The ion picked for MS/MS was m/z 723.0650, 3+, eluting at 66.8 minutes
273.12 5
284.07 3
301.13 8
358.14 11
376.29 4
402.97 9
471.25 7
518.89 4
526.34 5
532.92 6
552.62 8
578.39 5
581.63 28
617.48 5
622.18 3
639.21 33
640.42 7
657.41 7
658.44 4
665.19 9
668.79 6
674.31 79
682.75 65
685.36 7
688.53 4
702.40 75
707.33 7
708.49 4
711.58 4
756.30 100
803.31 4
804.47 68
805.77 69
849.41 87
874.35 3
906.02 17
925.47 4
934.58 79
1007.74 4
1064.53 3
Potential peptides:
#1 NWGLSVYADK(tmt)PETTK(tmt) - firm, 99%
Chemical formula: C93[13C]8H157N21[15N]2O29 | Monoisotopic mass: 2166.1727 Da | Intensity explained: 70% | Bond coverage: 12 of 14 | Source protein: Alpha-1-acid glycoprotein 1 (ORM1, P02763) | Protein positions: 139-153 | Organism: Homo sapiens | Residues whose order the peaks leave open: N1-W2
Peak assignments:
273.12 5 a2
284.07 3 b2-NH3
301.13 8 b2
358.14 11 b3
376.29 4 y1
402.97 9 y5²⁺
471.25 7 b4
518.89 4 none
526.34 5 none
532.92 6 none
552.62 8 none
578.39 5 y3
581.63 28 y6²⁺
617.48 5 none
622.18 3 none
639.21 33 y7²⁺
640.42 7 none
657.41 7 b6
658.44 4 b6 iso1
665.19 9 none
668.79 6 none
674.31 79 y8²⁺
682.75 65 b10²⁺
685.36 7 none
688.53 4 none
702.40 75 none
707.33 7 y4
708.49 4 y4 iso1
711.58 4 none
756.30 100 y9²⁺
803.31 4 none
804.47 68 y5
805.77 69 y10²⁺
849.41 87 y11²⁺
874.35 3 none
906.02 17 none
925.47 4 none
934.58 79 none
1007.74 4 none
1064.53 3 none

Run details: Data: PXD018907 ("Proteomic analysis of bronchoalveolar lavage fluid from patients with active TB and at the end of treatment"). Species of origin: Homo sapiens. Sample conditions: material: bronchoalveolar lavage fluid supernatant; mixed groups: active TB pretreatment and end of treatment in one TMT set; extract: albumin and IgG depleted, C18 StageTip fractionated peptides; fraction: fraction 6. For digestion, trypsin was used. Run on Orbitrap Fusion Lumos, fragmented with CID. Low-resolution MS/MS; allow 0.5 m/z on fragment masses.